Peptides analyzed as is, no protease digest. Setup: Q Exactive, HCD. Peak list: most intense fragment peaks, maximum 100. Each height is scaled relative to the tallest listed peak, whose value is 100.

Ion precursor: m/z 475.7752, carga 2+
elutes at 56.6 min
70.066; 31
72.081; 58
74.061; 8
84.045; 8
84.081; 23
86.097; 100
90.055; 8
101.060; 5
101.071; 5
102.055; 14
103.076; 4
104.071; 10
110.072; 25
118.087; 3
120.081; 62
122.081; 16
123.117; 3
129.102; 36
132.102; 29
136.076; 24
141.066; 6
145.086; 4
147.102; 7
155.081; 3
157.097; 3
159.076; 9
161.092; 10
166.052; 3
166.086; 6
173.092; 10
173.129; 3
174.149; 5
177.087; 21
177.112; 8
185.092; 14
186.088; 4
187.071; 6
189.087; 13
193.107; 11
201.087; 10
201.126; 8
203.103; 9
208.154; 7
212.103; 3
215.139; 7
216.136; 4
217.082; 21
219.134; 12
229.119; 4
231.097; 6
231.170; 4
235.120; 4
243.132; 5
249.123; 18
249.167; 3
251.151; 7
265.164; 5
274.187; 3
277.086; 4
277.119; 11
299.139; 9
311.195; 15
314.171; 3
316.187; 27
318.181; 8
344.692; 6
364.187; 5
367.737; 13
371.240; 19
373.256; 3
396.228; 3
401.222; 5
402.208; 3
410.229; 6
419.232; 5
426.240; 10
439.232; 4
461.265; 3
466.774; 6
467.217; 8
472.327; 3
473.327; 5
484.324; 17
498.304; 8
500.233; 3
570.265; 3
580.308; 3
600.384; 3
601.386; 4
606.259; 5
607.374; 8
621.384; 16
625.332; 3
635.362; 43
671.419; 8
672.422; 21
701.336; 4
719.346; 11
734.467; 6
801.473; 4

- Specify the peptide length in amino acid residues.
  Residues: 8.

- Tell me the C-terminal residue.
  Residue: valine (V).

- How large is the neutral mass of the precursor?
  Subtract 1.00728 from the m/z and multiply the result by 2: 949.536 Da.

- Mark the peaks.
  70.066 -> P immonium, 72.081 -> V immonium, 84.045 -> E-18 immonium, 86.097 -> L/I immonium, 102.055 -> E immonium, 110.072 -> H immonium, 118.087 -> y1, 189.087 -> a2, 217.082 -> b2, 274.187 -> y2, 311.195 -> y5^2+, 367.737 -> y6^2+, 371.240 -> y3, 466.774 -> precursor-18^2+, 484.324 -> y4, 580.308 -> b5, 621.384 -> y5, 734.467 -> y6

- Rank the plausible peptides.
  SELHLPRV [strong, 85%]; alternatively SELHIPRV [very weak, 15%]

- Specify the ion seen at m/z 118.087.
  m/z 118.087 is y1: the last residue (V), charge 1+.

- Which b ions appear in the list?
  b2 and b5.

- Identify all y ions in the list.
  y1, y2, y3, y4, y5 and y6.

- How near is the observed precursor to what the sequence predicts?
  Error +1.4 ppm vs. calculated m/z 475.7745.